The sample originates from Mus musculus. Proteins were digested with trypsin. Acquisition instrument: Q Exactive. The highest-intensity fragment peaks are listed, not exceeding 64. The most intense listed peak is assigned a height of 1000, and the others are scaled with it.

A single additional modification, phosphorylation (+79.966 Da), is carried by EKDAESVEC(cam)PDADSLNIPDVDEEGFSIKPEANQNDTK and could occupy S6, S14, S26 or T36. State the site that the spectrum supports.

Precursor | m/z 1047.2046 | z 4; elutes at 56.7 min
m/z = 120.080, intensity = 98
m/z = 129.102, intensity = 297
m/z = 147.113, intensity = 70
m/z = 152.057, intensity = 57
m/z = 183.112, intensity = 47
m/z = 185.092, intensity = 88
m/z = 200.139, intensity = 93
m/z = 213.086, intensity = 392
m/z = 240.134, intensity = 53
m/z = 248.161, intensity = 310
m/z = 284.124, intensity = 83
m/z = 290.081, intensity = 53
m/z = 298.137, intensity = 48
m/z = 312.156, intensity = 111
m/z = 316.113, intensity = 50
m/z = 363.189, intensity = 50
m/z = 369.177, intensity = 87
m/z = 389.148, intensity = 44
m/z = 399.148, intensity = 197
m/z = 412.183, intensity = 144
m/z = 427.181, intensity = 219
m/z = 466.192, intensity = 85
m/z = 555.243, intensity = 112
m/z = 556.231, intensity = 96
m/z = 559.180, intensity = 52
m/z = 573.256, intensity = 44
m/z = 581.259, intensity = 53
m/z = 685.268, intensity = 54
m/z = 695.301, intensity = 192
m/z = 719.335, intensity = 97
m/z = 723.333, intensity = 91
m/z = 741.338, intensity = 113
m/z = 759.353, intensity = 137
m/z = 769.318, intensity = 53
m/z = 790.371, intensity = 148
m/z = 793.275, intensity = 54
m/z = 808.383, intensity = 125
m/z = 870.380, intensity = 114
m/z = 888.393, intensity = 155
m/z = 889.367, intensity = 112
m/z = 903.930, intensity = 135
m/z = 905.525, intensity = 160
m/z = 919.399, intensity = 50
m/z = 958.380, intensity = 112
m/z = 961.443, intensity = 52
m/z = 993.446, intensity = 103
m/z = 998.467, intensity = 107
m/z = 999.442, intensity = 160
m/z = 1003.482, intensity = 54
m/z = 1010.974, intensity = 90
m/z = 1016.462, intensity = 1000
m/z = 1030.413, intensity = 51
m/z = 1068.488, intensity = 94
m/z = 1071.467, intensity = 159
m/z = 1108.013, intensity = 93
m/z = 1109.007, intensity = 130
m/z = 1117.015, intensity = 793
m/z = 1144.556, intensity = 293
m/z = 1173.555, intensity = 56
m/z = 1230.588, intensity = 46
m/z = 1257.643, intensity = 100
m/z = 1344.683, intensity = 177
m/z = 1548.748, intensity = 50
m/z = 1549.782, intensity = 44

The modification lies on S14, hence EKDAESVEC(cam)PDADS(ph)LNIPDVDEEGFSIKPEANQNDTK. There is a fit between b7 at 759.353 and b8 at 888.393 and S14, and none between b7 at 759.353 and b8 at 888.393 and S6. y16++ at 903.930, y20++ at 1117.015 and y12 at 1344.683: consistent with S14, not with S26. Compatible with y2 at 248.161, y9 at 1016.462 and y20++ at 1117.015: S14. Not compatible: T36.

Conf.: 98%
Annotation:
y9	1016.462
y20++	1117.015
int. PD	213.086
y2	248.161
y1-H2O	129.102
y10	1144.556
b4-NH3	427.181
int. PDAD	399.148
y12	1344.683
y9-NH3	999.442
b8	888.393
y7	790.371
int. PEAN	412.183
b7	759.353
y16++	903.930
b8-H2O	870.380
b7-H2O	741.338
b5-H2O	555.243
int. PDV	312.156
y9-H2O	998.467
y11	1257.643
imm F	120.080
y6	719.335
b5-NH3	556.231
y19++	1068.488
y20-H2O++	1108.013
y18++	1010.974
int. PD-CO	185.092
int. PDA	284.124
y1	147.113
y21++	1173.555
int. PDVDEE	685.268
int. EC(cam)	290.081
b2-H2O	240.134
y17++	961.443
b9-H2O	1030.413
y8	919.399
y14	1548.748
int. DAE	316.113
y3	363.189
y22++	1230.588
int. VEC(cam)	389.148
b5	573.256